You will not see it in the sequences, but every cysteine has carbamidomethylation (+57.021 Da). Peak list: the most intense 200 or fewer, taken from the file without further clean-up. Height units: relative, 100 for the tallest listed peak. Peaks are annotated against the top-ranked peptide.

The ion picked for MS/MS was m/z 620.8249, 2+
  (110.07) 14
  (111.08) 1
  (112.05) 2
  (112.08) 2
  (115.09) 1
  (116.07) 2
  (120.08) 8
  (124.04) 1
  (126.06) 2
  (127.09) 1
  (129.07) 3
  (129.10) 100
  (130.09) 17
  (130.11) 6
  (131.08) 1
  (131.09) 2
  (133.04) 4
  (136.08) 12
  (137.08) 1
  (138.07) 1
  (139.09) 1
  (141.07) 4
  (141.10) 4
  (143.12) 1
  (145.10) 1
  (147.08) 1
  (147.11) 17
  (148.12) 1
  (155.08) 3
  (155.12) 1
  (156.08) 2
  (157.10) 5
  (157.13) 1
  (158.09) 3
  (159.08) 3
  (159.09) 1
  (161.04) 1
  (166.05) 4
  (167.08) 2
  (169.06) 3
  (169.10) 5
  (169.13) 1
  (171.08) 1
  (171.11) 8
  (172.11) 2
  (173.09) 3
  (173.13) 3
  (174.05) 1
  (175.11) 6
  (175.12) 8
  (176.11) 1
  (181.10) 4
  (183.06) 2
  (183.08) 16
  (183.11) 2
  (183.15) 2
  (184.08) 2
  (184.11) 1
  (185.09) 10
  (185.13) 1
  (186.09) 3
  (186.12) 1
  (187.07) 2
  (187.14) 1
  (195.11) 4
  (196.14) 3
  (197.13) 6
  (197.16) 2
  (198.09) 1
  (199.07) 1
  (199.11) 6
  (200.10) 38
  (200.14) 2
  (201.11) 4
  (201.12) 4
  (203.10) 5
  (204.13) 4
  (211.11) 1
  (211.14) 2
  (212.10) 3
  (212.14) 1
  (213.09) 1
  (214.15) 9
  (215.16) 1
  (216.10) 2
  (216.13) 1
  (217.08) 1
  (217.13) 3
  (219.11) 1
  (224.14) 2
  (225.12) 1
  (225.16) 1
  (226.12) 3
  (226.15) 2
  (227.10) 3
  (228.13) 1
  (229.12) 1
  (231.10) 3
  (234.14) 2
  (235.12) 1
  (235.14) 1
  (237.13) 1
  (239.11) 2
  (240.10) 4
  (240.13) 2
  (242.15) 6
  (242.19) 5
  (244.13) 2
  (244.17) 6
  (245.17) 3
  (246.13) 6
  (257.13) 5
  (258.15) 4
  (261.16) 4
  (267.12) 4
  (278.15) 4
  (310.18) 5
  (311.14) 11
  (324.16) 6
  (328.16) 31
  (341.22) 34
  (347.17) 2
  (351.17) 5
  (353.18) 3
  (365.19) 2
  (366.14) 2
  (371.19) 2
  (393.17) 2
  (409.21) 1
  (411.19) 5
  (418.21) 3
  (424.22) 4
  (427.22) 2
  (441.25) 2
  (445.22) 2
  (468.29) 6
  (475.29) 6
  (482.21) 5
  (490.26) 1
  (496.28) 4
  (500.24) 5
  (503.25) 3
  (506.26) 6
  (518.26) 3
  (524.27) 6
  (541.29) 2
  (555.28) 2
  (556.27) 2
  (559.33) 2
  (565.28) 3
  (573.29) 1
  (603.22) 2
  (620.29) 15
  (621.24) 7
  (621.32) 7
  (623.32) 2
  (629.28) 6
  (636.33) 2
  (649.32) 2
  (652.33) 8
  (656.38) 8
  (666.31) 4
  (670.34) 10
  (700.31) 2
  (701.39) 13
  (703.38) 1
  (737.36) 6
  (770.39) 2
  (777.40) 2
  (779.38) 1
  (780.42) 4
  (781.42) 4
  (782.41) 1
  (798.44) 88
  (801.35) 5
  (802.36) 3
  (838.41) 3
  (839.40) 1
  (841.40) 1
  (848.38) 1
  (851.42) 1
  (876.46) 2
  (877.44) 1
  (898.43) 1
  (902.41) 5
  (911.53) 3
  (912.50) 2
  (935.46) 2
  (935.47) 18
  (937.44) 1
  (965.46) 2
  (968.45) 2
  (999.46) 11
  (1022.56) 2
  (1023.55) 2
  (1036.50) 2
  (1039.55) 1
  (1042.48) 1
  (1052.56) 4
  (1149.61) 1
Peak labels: 147.11: y1; 204.13: y2; 351.17: y3; 482.21: y4; 629.28: y5; 700.31: y6; 902.41: y8; 999.46: y9; 500.24: y9++; 242.19: b2; 129.10: y1-H2O; 130.09: y1-NH3; 186.12: y2-H2O; 418.21: y4-CH4SO; 565.28: y5-CH4SO; 737.36: y7-CH4SO; 838.41: y8-CH4SO; 935.47: y9-CH4SO; 555.28: y10-H2O++; 225.16: b2-NH3; 120.08: imm. F; 130.11: y1-H2O 13C; 131.09: y1-NH3 13C; 148.12: y1 13C
Peptide: LKPTTAFMM[+15.9949]GK - 80%; else LKPTTAFM[+15.9949]MGK - 10%
The doubt is over which residue is modified.
Precursor neutral mass: 1239.635 Da

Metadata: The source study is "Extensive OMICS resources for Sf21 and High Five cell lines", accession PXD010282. Species listed for the study: Spodoptera frugiperda and Trichoplusia ni. Sample details: strain: Sf21; material: cells; extract: tryptic peptides, high pH reversed-phase prefractionated; method: MaxQuant Andromeda peak list, HCD FTMS. The protease here was trypsin. Note that fragments of known charge are reported as if singly charged.